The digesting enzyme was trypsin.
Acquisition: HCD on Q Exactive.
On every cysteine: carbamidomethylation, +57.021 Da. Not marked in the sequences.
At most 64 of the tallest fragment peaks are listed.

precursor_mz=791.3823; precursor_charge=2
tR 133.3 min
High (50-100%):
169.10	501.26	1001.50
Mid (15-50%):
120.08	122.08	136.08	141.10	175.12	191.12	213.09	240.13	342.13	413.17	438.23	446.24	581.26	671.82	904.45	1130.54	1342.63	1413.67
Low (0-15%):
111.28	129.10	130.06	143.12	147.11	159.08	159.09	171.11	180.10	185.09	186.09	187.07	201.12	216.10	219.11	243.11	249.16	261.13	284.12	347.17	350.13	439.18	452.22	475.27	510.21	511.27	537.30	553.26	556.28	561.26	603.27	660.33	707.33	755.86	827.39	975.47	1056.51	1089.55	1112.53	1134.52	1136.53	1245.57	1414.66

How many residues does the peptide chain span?
A total of 15 residues.

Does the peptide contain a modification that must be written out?
No reportable modification.

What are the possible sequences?
APAPDEPPFVDVGDR, confident, 99%

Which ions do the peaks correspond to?
- 120.08: imm. F
- 141.10: a2
- 169.10: b2
- 175.12: y1
- 185.09: internal PD-CO
- 213.09: internal PD
- 240.13: b3
- 284.12: internal APD
- 342.13: internal PDE
- 347.17: y3
- 413.17: internal APDE
- 439.18: internal PDEP
- 446.24: y4
- 452.22: b5
- 501.26: y9 2+
- 553.26: a6
- 556.28: internal PPFVD
- 561.26: y5
- 581.26: b6
- 660.33: y6
- 671.82: y12 2+
- 707.33: y13 2+
- 755.86: y14 2+
- 904.45: y8
- 1001.50: y9
- 1112.53: y10-H2O
- 1130.54: y10
- 1136.53: b11
- 1245.57: y11
- 1342.63: y12
- 1413.67: y13